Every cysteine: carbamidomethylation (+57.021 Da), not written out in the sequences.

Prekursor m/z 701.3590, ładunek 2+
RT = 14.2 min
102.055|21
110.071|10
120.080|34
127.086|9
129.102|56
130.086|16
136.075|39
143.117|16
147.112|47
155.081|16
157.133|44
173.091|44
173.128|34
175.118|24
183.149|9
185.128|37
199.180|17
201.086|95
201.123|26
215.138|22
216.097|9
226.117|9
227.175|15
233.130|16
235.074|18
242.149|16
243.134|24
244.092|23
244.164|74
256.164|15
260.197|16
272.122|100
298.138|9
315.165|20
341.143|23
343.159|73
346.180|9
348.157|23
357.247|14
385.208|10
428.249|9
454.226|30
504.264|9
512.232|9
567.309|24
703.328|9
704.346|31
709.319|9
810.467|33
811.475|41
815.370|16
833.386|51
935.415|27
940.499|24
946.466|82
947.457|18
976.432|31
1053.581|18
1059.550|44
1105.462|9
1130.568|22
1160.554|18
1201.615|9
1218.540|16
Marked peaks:
- y1, 147.112
- y2, 260.197
- y4, 504.264
- y6, 704.346
- y7, 833.386
- y8, 946.466
- y9, 1059.550
- y11, 1201.615
- b2, 201.086
- b3, 272.122
- b4, 343.159
- y1-H2O, 129.102
- y1-NH3, 130.086
- y7-H2O, 815.370
- a2, 173.091
- a4, 315.165
- int AAI, 256.164
- int EAAI, 385.208
- immonium E, 102.055
Leading candidate: AEAAIIEAES(+27.99)EIK
Estimated confidence: fairly high
Chemical formula: C60H100N14O24; Precursor mass error: -0.0 ppm; Explained intensity: 44%; Source protein: Major vault protein beta (mvpB, P54659); Location: 716-728; Neutral mass: 1400.703 Da

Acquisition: The study covers Dictyostelium discoideum and Salmonella enterica subsp. enterica serovar Typhimurium str. 14028S. Vacuole-enriched fractions run on NuPAGE 4-12% gel, each lane cut into 10 slices, reduced, alkylated, in-gel trypsin digestion, C18 desalting; nano-LC (EASY-nLC 1000, 15 cm C18, 30 min gradient) on Q Exactive Plus, DDA top-10 HCD. Cleavage enzyme: trypsin. Fragmentation used: HCD.